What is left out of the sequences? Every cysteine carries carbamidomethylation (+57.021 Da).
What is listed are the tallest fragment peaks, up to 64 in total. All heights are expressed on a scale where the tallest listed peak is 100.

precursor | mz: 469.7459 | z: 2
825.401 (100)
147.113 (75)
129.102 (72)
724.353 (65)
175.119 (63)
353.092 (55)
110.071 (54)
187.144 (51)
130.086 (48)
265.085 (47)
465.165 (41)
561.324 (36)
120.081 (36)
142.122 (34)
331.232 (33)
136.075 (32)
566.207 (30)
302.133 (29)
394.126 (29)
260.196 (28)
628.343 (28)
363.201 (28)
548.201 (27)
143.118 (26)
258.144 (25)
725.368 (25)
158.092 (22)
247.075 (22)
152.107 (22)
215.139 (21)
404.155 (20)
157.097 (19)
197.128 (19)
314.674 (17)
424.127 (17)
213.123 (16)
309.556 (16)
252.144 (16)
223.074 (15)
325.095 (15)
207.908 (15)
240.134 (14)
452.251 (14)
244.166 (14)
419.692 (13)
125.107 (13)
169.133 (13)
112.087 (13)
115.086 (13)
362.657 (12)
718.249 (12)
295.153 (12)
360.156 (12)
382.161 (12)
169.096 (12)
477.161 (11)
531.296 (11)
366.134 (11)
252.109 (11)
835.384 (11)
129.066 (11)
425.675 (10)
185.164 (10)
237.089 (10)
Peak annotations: {"y1": 147.11, "y2": 260.20, "y3": 331.23, "y5": 561.32, "y6": 724.35, "y7": 825.40, "b2": 215.14, "y1-H2O": 129.10, "y1-NH3": 130.09, "b2-H2O": 197.13, "b3-H2O": 360.16, "a2": 187.14, "TEA internal": 302.13, "TM(diox)T internal": 366.13, "M(diox)TE internal": 394.13, "M(diox)TEA internal": 465.17}
ID: LTM(diox)TEAIK
Posterior probability: 90%
Formula: C39H71N9O15S
Calculated monoisotopic mass: 937.4790 Da
Bonds covered: 6 of 7
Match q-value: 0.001
Observed mass: 937.477 Da
Stretches of unproven order: T4-E5

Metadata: Protein digestion was performed with trypsin. Fragment spectra were generated by HCD and measured on Q Exactive.